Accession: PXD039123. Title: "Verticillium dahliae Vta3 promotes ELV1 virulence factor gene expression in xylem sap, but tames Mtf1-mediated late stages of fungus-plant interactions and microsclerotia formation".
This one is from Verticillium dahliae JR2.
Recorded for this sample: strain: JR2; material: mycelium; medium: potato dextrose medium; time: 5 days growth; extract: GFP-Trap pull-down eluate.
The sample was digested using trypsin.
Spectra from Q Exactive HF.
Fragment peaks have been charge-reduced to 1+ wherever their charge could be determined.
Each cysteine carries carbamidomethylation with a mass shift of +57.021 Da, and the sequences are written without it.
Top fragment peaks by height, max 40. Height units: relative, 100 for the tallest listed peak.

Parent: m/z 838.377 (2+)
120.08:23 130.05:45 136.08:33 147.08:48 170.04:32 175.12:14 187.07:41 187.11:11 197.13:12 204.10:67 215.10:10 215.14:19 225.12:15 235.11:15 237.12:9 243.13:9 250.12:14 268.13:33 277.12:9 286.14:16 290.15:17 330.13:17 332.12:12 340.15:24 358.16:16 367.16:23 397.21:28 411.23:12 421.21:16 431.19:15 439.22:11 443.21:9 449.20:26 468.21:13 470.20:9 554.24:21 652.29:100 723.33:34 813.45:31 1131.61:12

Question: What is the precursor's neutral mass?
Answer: 1674.739 Da, found by subtracting 1.00728 from the m/z and multiplying the difference by 2.

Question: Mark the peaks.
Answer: 147.08 is y1 +Q, 204.10 is y2 +G, 367.16 is y3 +Y, 468.21 is y4 +T, 652.29 is y6 +PS, 723.33 is y7 +A, 243.13 is b2 +EL, 358.16 is b3 +D, 130.05 is y1-NH3, 187.07 is y2-NH3, 225.12 is b2-H2O, 340.15 is b3-H2O, 439.22 is b4-H2O, 554.24 is b5-H2O, 215.14 is a2, 187.11 is internal-DV-CO, 215.10 is internal-DV, 235.11 is internal-FS, 268.13 is internal-PST-H2O, 286.14 is internal-PST, 330.13 is internal-DVD, 443.21 is internal-LDVD, 449.20 is internal-VDFS, 120.08 is imm(F), 136.08 is imm(Y)

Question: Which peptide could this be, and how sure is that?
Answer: {"ELDVDFSFAPSTYGQ": "almost certain, 99%"}

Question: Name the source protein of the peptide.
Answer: ferroxidase (BJF96_g3960, A0AA45AMS2), residues 195 to 209 (not unique: other genes encoding it, 1).